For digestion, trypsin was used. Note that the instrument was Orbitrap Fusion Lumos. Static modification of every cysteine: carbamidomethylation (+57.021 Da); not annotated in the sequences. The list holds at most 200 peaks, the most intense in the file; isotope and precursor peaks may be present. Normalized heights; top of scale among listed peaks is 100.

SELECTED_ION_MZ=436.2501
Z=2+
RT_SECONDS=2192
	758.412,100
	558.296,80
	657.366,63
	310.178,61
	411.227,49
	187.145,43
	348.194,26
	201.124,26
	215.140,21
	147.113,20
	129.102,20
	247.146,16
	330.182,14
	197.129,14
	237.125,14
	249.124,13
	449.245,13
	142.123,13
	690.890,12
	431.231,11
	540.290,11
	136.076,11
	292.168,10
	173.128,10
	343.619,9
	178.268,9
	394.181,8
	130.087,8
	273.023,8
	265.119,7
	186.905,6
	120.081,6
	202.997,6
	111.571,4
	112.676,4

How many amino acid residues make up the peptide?
Peptide length = 7 residues.

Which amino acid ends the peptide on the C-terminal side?
K (lysine).

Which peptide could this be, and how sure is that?
ITVFTYK (prob. 0.99)

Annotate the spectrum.
Imm-F = 120.081; y1-H2O = 129.102; y1-NH3 = 130.087; Imm-Y = 136.076; y1 = 147.113; internal-TV-CO = 173.128; a2 = 187.145; b2-H2O = 197.129; internal-TV = 201.124; b2 = 215.140; internal-TY-CO = 237.125; internal-VF = 247.146; internal-FT = 249.124; internal-TY = 265.119; y2-H2O = 292.168; y2 = 310.178; internal-TVF-H2O = 330.182; internal-TVF = 348.194; y3 = 411.227; internal-TVFT = 449.245; y4-H2O = 540.290; y4 = 558.296; y5 = 657.366; y6 = 758.412

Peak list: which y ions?
y1, y2, y3, y4, y5 and y6.

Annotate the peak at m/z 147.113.
Peak m/z 147.113 -> y1: the last residue (K), charge 1+.